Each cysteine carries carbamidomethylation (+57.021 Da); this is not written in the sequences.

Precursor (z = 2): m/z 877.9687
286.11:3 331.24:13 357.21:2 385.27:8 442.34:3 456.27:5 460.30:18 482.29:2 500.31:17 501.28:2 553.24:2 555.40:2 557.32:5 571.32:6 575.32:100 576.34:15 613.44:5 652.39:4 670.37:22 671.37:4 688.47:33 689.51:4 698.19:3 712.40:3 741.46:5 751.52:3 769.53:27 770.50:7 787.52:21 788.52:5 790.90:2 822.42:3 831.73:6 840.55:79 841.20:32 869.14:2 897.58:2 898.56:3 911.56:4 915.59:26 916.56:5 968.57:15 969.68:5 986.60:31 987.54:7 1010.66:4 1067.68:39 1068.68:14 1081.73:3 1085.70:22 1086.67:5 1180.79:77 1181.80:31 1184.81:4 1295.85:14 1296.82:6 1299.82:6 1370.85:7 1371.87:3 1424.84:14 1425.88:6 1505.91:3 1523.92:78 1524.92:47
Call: DVAVADVVAQVLDEVRG (prob. 99%)
Modifications: none
Chemical formula: C75H127N21O27
Calculated mass: 1753.9210 Da
Error: +1.0 ppm
Bond coverage: 13 of 16
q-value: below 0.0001
Protein match: Proline--tRNA ligase (proS, U1F940)
Location: 569-585
Neutral mass: 1753.923 Da
Stretches of unproven order: D1-A3, R16-G17
Identified fragments:
286.11 3 b3
331.24 13 y3
357.21 2 unassigned
385.27 8 b4
442.34 3 y4-H2O
456.27 5 b5
460.30 18 y4
482.29 2 unassigned
500.31 17 unassigned
501.28 2 unassigned
553.24 2 b6-H2O
555.40 2 unassigned
557.32 5 y5-H2O
571.32 6 b6
575.32 100 y5
576.34 15 y5 M+1
613.44 5 unassigned
652.39 4 b7-H2O
670.37 22 b7
671.37 4 unassigned
688.47 33 y6
689.51 4 y6 M+1
698.19 3 unassigned
712.40 3 unassigned
741.46 5 unassigned
751.52 3 b8-H2O
769.53 27 b8
770.50 7 unassigned
787.52 21 y7
788.52 5 y7 M+1
790.90 2 unassigned
822.42 3 unassigned
831.73 6 unassigned
840.55 79 b9
841.20 32 unassigned
869.14 2 p-H2O++
897.58 2 y8-H2O
898.56 3 y8-NH3
911.56 4 unassigned
915.59 26 y8
916.56 5 y8 M+1
968.57 15 b10
969.68 5 unassigned
986.60 31 y9
987.54 7 y9 M+1
1010.66 4 unassigned
1067.68 39 b11
1068.68 14 unassigned
1081.73 3 unassigned
1085.70 22 y10
1086.67 5 y10 M+1
1180.79 77 b12
1181.80 31 b12 M+1
1184.81 4 y11
1295.85 14 b13
1296.82 6 b13 M+1
1299.82 6 y12
1370.85 7 y13
1371.87 3 y13 M+1
1424.84 14 b14
1425.88 6 b14 M+1
1505.91 3 b15-H2O
1523.92 78 b15
1524.92 47 b15 M+1

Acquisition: This one is from Cutibacterium granulosum DSM 20700. Enzyme: trypsin. Acquisition details: instrument Orbitrap Fusion Lumos, fragmentation CID. MS2 resolution: low (0.5 m/z tolerance).